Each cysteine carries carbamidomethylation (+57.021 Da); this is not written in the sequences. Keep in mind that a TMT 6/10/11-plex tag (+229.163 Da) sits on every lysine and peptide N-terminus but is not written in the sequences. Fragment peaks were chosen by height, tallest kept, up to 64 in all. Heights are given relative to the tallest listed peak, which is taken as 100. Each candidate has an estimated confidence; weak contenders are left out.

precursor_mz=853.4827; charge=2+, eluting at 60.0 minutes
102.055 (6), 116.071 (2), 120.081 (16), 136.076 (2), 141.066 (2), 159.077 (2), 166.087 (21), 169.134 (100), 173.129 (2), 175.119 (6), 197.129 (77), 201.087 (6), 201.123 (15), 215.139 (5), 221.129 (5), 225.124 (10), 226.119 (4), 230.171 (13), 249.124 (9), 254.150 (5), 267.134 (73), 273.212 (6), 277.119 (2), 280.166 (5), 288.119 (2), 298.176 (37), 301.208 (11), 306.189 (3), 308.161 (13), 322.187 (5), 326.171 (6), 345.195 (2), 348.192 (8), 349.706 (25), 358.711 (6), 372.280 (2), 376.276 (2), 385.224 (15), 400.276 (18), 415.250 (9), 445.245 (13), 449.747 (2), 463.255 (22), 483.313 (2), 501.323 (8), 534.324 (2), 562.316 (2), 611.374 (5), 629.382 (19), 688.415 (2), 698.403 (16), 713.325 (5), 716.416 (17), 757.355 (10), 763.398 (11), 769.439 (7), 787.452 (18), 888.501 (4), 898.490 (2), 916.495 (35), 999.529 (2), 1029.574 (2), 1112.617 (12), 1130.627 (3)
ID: AVTQSAEITIPVTF
Confidence: 99%
Also possible: none
Chemical formula: C75[13C]4H129N16[15N]O24; Calculated mass: 1704.9501 Da; Precursor error: +0.4 ppm; Intensity explained: 80%; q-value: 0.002; Peptide ends: one end was not made by the enzyme; Stretches of unproven order: P11-V12
Assignments:
102.055 → E immonium
120.081 → F immonium
141.066 → internal SA-H2O
159.077 → internal SA
166.087 → y1
169.134 → internal PV-CO
173.129 → internal VT-CO
197.129 → internal PV
201.087 → internal AE
201.123 → internal VT
215.139 → internal IT
230.171 → tag ion
249.124 → y2-H2O
267.134 → y2
273.212 → a1
280.166 → internal PVT-H2O
288.119 → internal SAE
298.176 → internal PVT
301.208 → b1
348.192 → y3-H2O
372.280 → a2
400.276 → b2
445.245 → y4-H2O
463.255 → y4
483.313 → b3-H2O
501.323 → b3
611.374 → b4-H2O
629.382 → b4
688.415 → a5
698.403 → b5-H2O
716.416 → b5
769.439 → b6-H2O
787.452 → b6
888.501 → a7
898.490 → b7-H2O
916.495 → b7
1029.574 → b8
1112.617 → b9-H2O
1130.627 → b9

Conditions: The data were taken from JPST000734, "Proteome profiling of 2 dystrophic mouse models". The biological material was derived from Mus musculus. Recorded for this sample: strain: C57BL/6 background; material: tibialis anterior muscle; health: mixed: healthy and Duchenne muscular dystrophy models; time: 80 weeks of age; multiplexed genotypes: wild type, mdx, mdx52 (3 mice each); fraction: IEF fraction 13. Digestion was done with trypsin. Spectra from Q Exactive, fragmentation method HCD.